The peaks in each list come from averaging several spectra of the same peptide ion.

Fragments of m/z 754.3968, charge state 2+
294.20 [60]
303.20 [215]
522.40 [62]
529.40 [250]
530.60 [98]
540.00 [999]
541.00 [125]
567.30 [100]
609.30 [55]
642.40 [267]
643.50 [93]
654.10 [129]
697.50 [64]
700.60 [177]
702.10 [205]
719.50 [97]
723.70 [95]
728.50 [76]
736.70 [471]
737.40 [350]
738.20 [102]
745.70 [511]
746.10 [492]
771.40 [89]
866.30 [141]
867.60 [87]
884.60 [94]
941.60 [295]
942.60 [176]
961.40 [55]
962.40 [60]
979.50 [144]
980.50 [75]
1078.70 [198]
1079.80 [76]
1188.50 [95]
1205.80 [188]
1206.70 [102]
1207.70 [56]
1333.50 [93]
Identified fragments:
303.20 → y2
529.40 → y4
530.60 → y4 M+1
540.00 → y9²⁺
567.30 → b5
642.40 → y5
643.50 → y5 M+1
654.10 → y11²⁺
697.50 → y12²⁺
737.40 → b7
745.70 → precursor-H2O²⁺
771.40 → y6
866.30 → b8
867.60 → y7-NH3
884.60 → y7
941.60 → y8
942.60 → y8 M+1
961.40 → b9-H2O
962.40 → b9-NH3
979.50 → b9
980.50 → b9 M+1
1078.70 → y9
1079.80 → y9 M+1
1188.50 → b11-NH3
Candidate sequences:
1) NSLDHGIELPEKR (prob. 0.99)
Molecular formula: C64H106N20O22 | Intensity explained: 65% | Protein: Chemotaxis protein CheA (cheA, P07363) | Species: Escherichia coli | Stretches of unproven order: L3-D4, P10-E11, K12-R13

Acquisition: The analysed material came from Escherichia coli. Peptides were fragmented with CID. Low-resolution MS/MS; allow 0.5 m/z on fragment masses.